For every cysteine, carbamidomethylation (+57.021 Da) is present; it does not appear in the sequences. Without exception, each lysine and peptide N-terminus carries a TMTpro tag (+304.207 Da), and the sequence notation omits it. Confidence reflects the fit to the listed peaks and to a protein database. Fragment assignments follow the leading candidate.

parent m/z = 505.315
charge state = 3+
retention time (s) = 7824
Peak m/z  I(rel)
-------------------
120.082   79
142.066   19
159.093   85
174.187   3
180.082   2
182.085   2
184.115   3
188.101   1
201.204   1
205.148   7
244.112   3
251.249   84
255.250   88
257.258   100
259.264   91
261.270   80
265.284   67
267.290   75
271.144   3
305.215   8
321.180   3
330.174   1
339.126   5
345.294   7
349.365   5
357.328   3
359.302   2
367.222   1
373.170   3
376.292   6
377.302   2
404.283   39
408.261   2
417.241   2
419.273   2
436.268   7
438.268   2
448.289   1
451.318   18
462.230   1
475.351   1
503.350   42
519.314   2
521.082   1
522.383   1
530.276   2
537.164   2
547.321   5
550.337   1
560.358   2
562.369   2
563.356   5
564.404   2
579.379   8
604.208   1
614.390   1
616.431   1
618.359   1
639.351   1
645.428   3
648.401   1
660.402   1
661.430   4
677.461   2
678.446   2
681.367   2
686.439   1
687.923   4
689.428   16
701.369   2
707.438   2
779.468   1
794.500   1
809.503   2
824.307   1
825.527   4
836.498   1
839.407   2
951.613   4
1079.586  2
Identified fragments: 451.32 -> y1; 579.38 -> y2; 678.45 -> y3; 404.28 -> b1; 503.35 -> b2; 689.43 -> b3; 836.50 -> b4; 547.32 -> y6-17^2+; 376.29 -> a1; 475.35 -> a2; 661.43 -> a3; 120.08 -> imm. F; 159.09 -> imm. W; 305.22 -> intact tag
Candidate peptides:
1) VVWFVQK	0.98
Modified residues: only the fixed ones; Molecular formula: C62[13C]14H118N12[15N]4O15; Monoisotopic mass: 1512.9314 Da; Share of listed intensity explained: 30%; Bond coverage: 6 of 6; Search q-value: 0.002; Stretches of unproven order: none

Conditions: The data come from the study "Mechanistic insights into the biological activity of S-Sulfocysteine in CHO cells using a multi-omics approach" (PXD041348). Species sampled: Cricetulus griseus. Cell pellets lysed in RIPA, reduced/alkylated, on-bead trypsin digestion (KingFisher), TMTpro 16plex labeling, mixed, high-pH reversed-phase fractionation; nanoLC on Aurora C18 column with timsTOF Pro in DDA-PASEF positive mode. Recorded for this sample: run type: fraction series; strain: CHO-K1 GS; material: cells; extract: tryptic peptides, high pH reversed-phase fraction; fraction: fraction 4. The proteins were cleaved with trypsin. Mass spectrometer: timsTOF Pro.